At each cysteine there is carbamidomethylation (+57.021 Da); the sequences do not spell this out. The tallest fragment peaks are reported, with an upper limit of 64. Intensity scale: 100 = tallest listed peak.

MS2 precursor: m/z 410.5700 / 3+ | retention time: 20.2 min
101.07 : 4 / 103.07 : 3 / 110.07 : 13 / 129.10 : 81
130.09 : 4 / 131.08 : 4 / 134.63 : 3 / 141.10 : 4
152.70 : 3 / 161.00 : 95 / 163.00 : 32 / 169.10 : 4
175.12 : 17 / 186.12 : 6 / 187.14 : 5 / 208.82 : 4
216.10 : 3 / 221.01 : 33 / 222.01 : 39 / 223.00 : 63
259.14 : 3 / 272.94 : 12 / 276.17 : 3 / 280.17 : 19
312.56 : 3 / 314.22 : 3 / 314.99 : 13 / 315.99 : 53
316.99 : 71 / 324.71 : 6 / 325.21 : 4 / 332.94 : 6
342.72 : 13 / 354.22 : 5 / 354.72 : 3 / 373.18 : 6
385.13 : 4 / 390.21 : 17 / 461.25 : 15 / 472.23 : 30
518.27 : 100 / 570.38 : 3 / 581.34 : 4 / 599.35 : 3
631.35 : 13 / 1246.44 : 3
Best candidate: GKKPSTLGANTR [99%]
Mods: none
Elemental formula: C51H92N18O17
Theoretical neutral mass: 1228.6888 Da
Matched intensity: 23%
Cleavages seen: 8 of 11
Protein match: UDP-glucuronosyltransferase 2A3 (UGT2A3, Q6UWM9)
Stretches of unproven order: G1-K2, P4-T6
Fragment annotation: b2-NH3 at 169.10; y1 at 175.12; b2 at 186.12; y2-NH3 at 259.14; y2 at 276.17; b3 at 314.22; y3-NH3 at 373.18; y3 at 390.21; y4 at 461.25; y5 at 518.27; b6-H2O at 581.34; b6 at 599.35; y6 at 631.35

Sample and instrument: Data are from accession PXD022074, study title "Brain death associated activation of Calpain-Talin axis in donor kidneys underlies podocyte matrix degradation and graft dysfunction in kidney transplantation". Organism of origin: Homo sapiens. Experimental condition: run type: fraction series; material: kidney cortex biopsy, pooled; fraction: gel slice 13. Peptides were produced with trypsin as the protease. The data come from Q Exactive HF.